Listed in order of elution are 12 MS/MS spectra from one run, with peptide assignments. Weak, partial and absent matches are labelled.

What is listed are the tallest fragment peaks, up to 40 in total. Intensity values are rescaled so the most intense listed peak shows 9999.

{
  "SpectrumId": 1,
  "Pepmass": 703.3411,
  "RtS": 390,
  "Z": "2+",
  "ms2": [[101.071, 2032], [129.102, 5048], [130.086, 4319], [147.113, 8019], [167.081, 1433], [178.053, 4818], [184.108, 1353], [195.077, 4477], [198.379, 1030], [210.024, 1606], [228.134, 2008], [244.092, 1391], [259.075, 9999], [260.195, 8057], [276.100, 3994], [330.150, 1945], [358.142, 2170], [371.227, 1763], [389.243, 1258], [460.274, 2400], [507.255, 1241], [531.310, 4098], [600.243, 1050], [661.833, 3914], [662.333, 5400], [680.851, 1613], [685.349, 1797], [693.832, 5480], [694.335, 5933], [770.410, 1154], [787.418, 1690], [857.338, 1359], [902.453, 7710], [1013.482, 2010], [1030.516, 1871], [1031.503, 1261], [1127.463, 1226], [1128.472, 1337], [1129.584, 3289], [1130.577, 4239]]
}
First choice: not identified

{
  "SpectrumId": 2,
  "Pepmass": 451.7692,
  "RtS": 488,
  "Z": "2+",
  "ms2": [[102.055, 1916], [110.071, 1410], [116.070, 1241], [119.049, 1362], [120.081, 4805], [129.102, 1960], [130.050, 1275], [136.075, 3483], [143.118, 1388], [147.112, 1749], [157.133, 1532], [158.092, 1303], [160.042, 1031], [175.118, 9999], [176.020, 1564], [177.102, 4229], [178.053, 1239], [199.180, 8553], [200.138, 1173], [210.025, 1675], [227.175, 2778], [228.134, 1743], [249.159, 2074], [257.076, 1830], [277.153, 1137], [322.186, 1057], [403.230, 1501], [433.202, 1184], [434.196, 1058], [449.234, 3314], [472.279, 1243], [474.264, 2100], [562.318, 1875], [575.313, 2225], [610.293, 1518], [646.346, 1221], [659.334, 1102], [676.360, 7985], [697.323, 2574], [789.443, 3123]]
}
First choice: ILNISNTK
Certainty: 95%
Mods: none
Calculated monoisotopic mass: 901.5233 Da
Error: +0.6 ppm
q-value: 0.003
Stretches of unproven order: S5-T7
Assigned peaks: [(129.10, "y1-18"), (147.11, "y1"), (199.18, "a2"), (227.18, "b2"), (449.23, "y4"), (562.32, "y5"), (659.33, "y6-17"), (676.36, "y6"), (789.44, "y7")]

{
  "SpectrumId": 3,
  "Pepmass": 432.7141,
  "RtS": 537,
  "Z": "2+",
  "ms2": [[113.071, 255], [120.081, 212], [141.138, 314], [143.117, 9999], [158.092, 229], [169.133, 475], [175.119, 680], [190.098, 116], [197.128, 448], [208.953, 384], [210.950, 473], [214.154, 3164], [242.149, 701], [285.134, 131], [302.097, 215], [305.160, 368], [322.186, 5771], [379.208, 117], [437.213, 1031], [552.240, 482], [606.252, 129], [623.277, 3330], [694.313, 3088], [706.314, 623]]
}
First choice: LQGDEFR
Certainty: 30%
Assigned peaks: [(120.08, "imm(F)"), (158.09, "y1-17"), (175.12, "y1"), (214.15, "a2"), (242.15, "b2"), (302.10, "int GDE"), (305.16, "y2-17"), (322.19, "y2"), (606.25, "y5-17"), (623.28, "y5")]

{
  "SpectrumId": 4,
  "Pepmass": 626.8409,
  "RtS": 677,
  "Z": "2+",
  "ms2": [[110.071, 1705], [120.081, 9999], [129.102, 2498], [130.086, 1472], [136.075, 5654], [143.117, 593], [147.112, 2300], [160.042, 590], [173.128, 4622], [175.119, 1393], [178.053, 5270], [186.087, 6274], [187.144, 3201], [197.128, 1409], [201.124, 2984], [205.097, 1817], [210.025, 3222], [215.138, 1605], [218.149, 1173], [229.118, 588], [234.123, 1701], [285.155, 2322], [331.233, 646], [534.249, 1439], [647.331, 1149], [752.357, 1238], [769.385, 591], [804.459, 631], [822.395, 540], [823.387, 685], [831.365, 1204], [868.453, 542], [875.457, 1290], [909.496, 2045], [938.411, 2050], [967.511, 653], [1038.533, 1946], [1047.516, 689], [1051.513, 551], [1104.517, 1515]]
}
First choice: LTETSNYLIAK
Certainty: 85%
Next best: ANVVVYM(+15.99)GALAK via the M+1 peak, 10%
Mods: none
Calculated monoisotopic mass: 1251.6711 Da
Error: -3.0 ppm
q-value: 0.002
Stretches of unproven order: L1-T2, T4-L8
Assigned peaks for the first candidate: [(129.10, "y1-18"), (130.09, "y1-17"), (136.08, "imm(Y)"), (147.11, "y1"), (187.14, "a2"), (197.13, "b2-18"), (201.12, "y2-17"), (215.14, "b2"), (218.15, "y2"), (331.23, "y3"), (909.50, "y8"), (1038.53, "y9")]

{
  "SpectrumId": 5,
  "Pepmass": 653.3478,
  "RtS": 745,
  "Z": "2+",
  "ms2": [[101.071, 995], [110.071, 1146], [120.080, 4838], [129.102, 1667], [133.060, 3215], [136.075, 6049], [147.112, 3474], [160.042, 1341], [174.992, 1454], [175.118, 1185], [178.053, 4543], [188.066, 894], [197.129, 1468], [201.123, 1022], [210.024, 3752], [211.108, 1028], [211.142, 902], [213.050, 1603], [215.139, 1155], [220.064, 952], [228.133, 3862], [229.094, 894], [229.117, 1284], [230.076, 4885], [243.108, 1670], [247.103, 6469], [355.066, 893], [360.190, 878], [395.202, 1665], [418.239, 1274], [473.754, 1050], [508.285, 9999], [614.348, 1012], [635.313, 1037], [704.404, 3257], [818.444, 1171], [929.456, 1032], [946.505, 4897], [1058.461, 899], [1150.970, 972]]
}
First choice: GSLHLPVNQINN
Certainty: 98%
Mods: none
Calculated monoisotopic mass: 1304.6837 Da
Error: -2.0 ppm
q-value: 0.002
Stretches of unproven order: G1-H4, P6-V7
Assigned peaks: [(101.07, "imm(Q)"), (110.07, "imm(H)"), (133.06, "y1"), (197.13, "int PV"), (201.12, "int SL"), (211.14, "int LP"), (228.13, "int IN"), (229.09, "y2-18"), (230.08, "y2-17"), (243.11, "int NQ"), (247.10, "y2"), (360.19, "y3"), (395.20, "b4"), (473.75, "b9^2"), (508.29, "b5"), (704.40, "b7"), (818.44, "b8"), (946.51, "b9")]

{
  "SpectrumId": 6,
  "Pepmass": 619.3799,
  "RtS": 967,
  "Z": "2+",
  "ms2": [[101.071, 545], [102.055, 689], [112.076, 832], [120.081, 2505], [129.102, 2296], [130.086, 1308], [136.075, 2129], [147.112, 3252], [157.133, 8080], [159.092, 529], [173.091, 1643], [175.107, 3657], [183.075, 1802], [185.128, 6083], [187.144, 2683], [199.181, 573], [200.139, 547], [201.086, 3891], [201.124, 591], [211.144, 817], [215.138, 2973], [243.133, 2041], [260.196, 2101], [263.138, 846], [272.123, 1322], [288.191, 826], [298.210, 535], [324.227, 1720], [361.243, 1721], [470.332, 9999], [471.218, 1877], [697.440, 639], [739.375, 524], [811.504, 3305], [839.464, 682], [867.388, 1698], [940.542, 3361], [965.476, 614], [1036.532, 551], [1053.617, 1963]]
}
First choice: AIIENNIPLLK
Certainty: 95%
Mods: none
Calculated monoisotopic mass: 1236.7442 Da
Error: +0.9 ppm
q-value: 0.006
Stretches of unproven order: A1-I2, N5-I7, P8-L9
Assigned peaks: [(102.06, "imm(E)"), (129.10, "y1-18"), (130.09, "y1-17"), (147.11, "y1"), (157.13, "a2"), (185.13, "b2"), (211.14, "int IP"), (215.14, "int IE-28"), (243.13, "int IE"), (260.20, "y2"), (298.21, "b3"), (324.23, "int IPL"), (470.33, "y4"), (471.22, "int IENN"), (811.50, "y7"), (940.54, "y8"), (1053.62, "y9")]

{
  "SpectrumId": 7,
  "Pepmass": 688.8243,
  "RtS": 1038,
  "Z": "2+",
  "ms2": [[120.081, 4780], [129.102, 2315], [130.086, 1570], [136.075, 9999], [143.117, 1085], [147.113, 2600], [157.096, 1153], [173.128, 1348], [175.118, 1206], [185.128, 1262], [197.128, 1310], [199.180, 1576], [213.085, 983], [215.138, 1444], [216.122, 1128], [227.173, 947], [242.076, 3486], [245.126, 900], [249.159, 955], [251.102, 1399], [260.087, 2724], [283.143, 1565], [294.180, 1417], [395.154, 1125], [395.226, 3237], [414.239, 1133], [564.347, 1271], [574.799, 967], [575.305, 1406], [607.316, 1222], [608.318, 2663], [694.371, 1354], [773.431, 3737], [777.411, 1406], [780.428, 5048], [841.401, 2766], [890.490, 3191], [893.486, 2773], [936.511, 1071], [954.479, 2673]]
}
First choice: GSDYLM(+15.99)DALTFK
Certainty: 95%
Mods: oxidation on M6
Calculated monoisotopic mass: 1375.6330 Da
Error: +0.8 ppm
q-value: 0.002
Stretches of unproven order: G1-D3, D7-L9
Assigned peaks: [(120.08, "imm(F)"), (129.10, "y1-18"), (130.09, "y1-17"), (136.08, "imm(Y)"), (147.11, "y1"), (185.13, "int AL"), (197.13, "int LT-18"), (215.14, "int LT"), (242.08, "b3-18"), (260.09, "b3"), (294.18, "y2"), (395.23, "y3"), (694.37, "y6"), (777.41, "y7-64"), (841.40, "y7"), (890.49, "y8-64"), (954.48, "y8")]

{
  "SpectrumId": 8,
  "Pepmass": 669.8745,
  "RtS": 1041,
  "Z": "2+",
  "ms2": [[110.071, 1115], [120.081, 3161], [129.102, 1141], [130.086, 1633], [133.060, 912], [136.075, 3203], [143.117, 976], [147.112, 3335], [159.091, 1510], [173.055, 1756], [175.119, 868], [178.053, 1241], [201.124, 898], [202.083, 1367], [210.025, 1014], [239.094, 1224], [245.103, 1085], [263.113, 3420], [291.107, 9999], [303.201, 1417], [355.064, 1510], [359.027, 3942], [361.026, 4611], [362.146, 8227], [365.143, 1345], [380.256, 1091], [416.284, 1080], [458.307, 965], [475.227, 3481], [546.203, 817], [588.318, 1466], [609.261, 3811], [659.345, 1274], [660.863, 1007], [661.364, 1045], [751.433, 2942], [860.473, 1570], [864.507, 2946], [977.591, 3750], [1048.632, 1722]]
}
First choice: (+42.01)-VFWITRRYR
Certainty: 50%
Assigned peaks: [(120.08, "imm(F)"), (136.08, "imm(Y)"), (159.09, "imm(W)"), (175.12, "y1"), (588.32, "b4"), (660.86, "precursor-18^2"), (661.36, "precursor-17^2"), (751.43, "y5")]

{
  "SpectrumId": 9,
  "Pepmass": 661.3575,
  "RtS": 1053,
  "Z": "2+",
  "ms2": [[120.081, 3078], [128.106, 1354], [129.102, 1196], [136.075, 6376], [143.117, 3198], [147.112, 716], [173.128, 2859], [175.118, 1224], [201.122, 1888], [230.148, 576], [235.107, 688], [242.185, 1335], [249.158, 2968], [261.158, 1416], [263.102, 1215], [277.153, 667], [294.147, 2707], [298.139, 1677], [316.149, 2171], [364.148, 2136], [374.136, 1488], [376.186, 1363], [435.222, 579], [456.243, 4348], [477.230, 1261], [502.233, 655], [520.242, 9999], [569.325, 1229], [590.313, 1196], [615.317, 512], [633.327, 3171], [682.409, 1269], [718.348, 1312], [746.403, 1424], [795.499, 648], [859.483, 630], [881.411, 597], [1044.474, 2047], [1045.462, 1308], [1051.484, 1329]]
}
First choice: VTDFLLLPEM(+15.99)K
Certainty: 99%
Mods: oxidation on M10
Calculated monoisotopic mass: 1320.6999 Da
Error: +0.4 ppm
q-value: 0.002
Stretches of unproven order: V1-T2, F4-L5, P8-E9
Assigned peaks: [(120.08, "imm(F)"), (129.10, "y1-18"), (147.11, "y1"), (173.13, "a2"), (201.12, "b2"), (230.15, "y2-64"), (235.11, "int DF-28"), (261.16, "int FL"), (263.10, "int DF"), (294.15, "y2"), (298.14, "b3-18"), (316.15, "b3"), (364.15, "int TDF"), (374.14, "int PEM(+15.99)"), (376.19, "int DFL"), (456.24, "y4-64"), (477.23, "int TDFL"), (502.23, "y4-18"), (520.24, "y4"), (569.33, "y5-64"), (615.32, "y5-18"), (633.33, "y5"), (682.41, "y6-64"), (746.40, "y6"), (795.50, "y7-64")]

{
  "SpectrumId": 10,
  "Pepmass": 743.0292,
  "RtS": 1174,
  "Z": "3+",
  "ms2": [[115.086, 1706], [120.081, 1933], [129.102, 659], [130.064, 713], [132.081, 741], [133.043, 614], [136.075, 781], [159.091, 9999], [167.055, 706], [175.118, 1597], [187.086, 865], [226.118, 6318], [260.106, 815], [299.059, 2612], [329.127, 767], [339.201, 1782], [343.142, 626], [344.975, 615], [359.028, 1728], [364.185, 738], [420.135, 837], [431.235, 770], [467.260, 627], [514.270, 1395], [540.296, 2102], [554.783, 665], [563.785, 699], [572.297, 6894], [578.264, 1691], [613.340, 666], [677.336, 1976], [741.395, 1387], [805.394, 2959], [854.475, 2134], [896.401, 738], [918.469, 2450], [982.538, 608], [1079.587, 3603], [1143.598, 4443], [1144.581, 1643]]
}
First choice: unidentified

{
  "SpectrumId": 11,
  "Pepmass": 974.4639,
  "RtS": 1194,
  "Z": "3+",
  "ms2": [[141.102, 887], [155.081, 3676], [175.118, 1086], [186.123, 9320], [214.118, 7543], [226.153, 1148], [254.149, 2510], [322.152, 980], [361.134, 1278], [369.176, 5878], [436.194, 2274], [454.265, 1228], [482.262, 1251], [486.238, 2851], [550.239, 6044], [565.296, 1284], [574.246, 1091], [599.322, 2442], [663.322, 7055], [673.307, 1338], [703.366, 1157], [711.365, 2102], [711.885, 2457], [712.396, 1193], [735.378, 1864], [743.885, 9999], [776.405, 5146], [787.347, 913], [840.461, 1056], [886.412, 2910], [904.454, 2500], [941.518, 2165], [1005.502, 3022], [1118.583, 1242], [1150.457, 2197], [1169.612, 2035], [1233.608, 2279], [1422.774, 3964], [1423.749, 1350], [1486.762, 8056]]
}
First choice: unassigned

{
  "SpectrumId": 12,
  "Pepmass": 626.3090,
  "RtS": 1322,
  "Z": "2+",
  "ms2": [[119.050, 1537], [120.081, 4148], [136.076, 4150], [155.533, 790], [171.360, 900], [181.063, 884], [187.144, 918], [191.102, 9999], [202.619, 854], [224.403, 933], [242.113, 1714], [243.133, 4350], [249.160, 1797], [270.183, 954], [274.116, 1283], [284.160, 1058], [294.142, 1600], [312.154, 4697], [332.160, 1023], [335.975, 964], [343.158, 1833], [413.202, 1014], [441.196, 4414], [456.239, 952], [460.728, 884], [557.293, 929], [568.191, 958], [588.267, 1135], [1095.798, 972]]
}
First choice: (-17.03)-QSIEFTTGTITA
Certainty: 85%
Mods: cyclisation to pyroglutamate on the N-terminus
Calculated monoisotopic mass: 1250.6030 Da
Error: +0.3 ppm
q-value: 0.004
Stretches of unproven order: Q1-I3, T6-I10, T11-A12
Assigned peaks: [(120.08, "imm(F)"), (181.06, "b2-18"), (191.10, "y2"), (243.13, "int IE"), (284.16, "a3"), (294.14, "b3-18"), (312.15, "b3"), (413.20, "a4"), (441.20, "b4"), (588.27, "b5")]

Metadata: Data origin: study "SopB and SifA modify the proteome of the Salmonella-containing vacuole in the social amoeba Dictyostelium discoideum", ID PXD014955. The study's record names Dictyostelium discoideum and Salmonella enterica subsp. enterica serovar Typhimurium str. 14028S. Sample details: fraction: gel slice 1. Proteolysis was carried out with trypsin. Setup: Q Exactive, HCD.